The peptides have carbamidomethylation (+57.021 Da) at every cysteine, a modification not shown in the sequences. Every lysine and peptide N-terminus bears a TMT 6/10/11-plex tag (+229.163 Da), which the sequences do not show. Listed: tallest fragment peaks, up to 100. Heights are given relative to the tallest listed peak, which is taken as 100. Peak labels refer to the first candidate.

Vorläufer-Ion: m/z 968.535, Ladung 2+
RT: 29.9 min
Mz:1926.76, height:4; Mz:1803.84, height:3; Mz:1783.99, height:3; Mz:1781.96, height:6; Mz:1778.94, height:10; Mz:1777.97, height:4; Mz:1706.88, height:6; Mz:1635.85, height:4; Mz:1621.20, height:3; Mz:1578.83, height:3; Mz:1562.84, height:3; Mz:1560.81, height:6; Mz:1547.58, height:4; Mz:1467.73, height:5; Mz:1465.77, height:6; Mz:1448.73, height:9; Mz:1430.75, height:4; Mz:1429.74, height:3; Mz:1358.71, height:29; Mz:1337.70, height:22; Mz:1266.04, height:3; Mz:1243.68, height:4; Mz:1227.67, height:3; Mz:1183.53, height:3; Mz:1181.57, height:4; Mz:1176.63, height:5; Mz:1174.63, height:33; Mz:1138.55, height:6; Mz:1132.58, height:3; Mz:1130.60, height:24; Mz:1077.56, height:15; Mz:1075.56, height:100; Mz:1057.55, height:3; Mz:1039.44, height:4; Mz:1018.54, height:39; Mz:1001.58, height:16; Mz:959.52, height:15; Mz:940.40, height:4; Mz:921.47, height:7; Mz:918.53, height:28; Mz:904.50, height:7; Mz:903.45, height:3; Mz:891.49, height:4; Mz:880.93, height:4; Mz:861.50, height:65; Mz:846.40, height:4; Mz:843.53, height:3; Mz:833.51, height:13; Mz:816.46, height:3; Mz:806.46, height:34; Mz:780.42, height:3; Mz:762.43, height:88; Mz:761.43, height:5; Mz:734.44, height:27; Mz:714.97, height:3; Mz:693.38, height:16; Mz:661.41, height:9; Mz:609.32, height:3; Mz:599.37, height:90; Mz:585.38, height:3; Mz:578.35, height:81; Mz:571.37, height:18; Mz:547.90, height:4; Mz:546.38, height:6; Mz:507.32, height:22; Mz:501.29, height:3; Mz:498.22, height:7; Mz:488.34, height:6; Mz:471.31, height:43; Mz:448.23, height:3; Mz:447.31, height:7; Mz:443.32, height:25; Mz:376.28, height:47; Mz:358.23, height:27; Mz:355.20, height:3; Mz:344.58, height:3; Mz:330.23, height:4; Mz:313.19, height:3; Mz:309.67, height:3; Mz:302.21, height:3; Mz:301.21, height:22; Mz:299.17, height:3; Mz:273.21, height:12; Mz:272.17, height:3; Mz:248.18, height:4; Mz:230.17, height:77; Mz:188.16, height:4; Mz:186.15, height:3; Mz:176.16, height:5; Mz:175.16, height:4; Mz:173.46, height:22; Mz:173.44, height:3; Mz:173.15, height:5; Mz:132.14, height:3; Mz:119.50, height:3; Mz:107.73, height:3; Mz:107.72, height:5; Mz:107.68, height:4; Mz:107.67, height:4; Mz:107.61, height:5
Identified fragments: 1075.56 -> y8; 599.37 -> b4; 762.43 -> b5; 578.35 -> y3; 230.17 -> tag ion; 861.50 -> b6; 376.28 -> y1; 471.31 -> b3; 1018.54 -> y7; 806.46 -> y5; 1174.63 -> y9; 1358.71 -> b11; 918.53 -> b7; 358.23 -> b2; 734.44 -> a5; 443.32 -> a3; 1130.60 -> b9; 507.32 -> y2; 1337.70 -> y10; 301.21 -> b1; 571.37 -> a4; 693.38 -> y4; 959.52 -> parent-H2O²⁺; 833.51 -> a6; 273.21 -> a1; 1448.73 -> y11-NH3; 1465.77 -> y11; 1560.81 -> b13; 1635.85 -> y13; 1430.75 -> b12 13C; 1243.68 -> b10; 330.23 -> a2; 299.17 -> internal GLQ; 1429.74 -> b12; 1578.83 -> y12; 1057.55 -> y8-H2O
Match: AGLQYVGPDLDAMK
Confidence: 99%
Modified residues: only the fixed ones
Molecular formula: C81[13C]8H144N18[15N]2O25S
Calculated mass: 1935.0541 Da
Matched intensity: 77%
Cleavages seen: 12 of 13
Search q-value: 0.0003
Measured neutral mass: 1935.055 Da
Order not fixed by the main ion series: P8-D9

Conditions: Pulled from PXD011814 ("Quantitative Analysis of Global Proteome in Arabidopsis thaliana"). The analysed material came from Arabidopsis thaliana. Quantitative proteomics of Arabidopsis thaliana seedlings comparing the gr1 mutant with wild type. Samples were TMT 6-plex labelled, pooled and fractionated by high pH reverse-phase HPLC, so each run is one fraction of the mixed sample. Sample details: material: seedling. The protein sample was treated with trypsin for digestion. Measured on Q Exactive (HCD).